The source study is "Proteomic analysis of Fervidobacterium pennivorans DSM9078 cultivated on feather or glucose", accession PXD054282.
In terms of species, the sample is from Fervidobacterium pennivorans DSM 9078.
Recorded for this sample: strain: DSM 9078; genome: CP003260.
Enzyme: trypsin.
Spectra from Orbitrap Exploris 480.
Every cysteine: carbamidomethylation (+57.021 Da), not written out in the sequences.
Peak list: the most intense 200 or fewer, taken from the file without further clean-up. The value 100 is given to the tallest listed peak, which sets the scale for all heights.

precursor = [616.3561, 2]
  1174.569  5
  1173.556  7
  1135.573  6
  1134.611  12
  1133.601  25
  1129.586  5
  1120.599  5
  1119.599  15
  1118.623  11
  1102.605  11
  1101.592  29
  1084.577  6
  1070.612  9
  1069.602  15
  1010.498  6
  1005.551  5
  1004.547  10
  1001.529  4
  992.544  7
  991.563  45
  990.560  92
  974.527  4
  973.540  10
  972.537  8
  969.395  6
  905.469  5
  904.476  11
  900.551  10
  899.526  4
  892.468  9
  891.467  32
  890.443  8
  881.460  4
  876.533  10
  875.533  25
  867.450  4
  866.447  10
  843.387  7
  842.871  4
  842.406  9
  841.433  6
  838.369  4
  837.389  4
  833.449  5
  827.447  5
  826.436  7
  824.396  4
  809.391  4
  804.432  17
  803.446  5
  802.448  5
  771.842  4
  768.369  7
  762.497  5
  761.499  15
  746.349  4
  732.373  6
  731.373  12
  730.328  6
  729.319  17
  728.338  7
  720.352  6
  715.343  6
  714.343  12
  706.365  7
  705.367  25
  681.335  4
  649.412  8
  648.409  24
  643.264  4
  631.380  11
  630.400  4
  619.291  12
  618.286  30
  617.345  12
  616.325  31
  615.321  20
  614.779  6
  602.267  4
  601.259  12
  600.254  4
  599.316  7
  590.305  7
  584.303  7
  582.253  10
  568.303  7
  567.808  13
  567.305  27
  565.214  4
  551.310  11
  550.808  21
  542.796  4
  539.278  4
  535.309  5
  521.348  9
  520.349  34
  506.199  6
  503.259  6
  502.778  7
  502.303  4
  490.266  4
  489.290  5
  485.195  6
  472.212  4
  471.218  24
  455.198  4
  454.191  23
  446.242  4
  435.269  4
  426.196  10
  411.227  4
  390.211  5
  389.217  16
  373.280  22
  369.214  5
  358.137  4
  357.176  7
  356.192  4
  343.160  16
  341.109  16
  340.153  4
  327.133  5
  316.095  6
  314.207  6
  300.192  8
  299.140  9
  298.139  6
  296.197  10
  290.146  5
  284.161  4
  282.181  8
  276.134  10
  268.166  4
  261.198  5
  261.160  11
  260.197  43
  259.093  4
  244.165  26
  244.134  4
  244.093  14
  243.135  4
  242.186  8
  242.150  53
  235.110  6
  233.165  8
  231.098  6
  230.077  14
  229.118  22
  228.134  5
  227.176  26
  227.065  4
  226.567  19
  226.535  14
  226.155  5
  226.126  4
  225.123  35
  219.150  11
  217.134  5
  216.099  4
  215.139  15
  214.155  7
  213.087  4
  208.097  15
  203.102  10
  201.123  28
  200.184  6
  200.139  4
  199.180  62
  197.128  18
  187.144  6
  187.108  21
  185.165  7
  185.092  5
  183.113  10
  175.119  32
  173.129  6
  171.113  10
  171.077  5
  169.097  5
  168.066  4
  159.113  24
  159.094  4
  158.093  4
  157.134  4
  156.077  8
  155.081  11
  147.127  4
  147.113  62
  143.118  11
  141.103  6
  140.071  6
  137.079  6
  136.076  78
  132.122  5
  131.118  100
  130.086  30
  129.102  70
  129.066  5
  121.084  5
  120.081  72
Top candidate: LQDNLQFILK (high)
Modifications: none
Formula: C57H94N14O16
Calculated mass: 1230.6972 Da
Precursor error: +0.3 ppm
Intensity explained: 35%
Bonds covered: 9 of 9
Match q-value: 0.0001
Species: Fervidobacterium pennivorans
Observed mass: 1230.698 Da
Stretches of unproven order: none
Explained peaks: 120.08: immonium F, 121.08: immonium F+i, 129.10: y1-18, 130.09: y1-17, 147.11: y1, 214.16: a2, 225.12: b2-17, 226.13: b2-17+i, 242.15: b2, 242.19: y2-18, 260.20: y2, 261.20: y2+i, 340.15: b3-17, 343.16: int. DNL, 356.19: int. NLQ, 357.18: b3, 358.14: int. QDN, 373.28: y3, 389.22: int. LQF, 454.19: b4-17, 455.20: b4-17+i, 471.22: b4, 502.30: int. LQFI, 503.26: int. NLQF, 520.35: y4, 521.35: y4+i, 550.81: y9-18^2, 551.31: y9-18^2+i, 584.30: b5, 631.38: y5-17, 648.41: y5, 649.41: y5+i, 842.41: b7-17, 875.53: y7, 876.53: y7+i, 973.54: y8-17, 990.56: y8, 991.56: y8+i, 1101.59: y9-17, 1102.61: y9-17+i, 1118.62: y9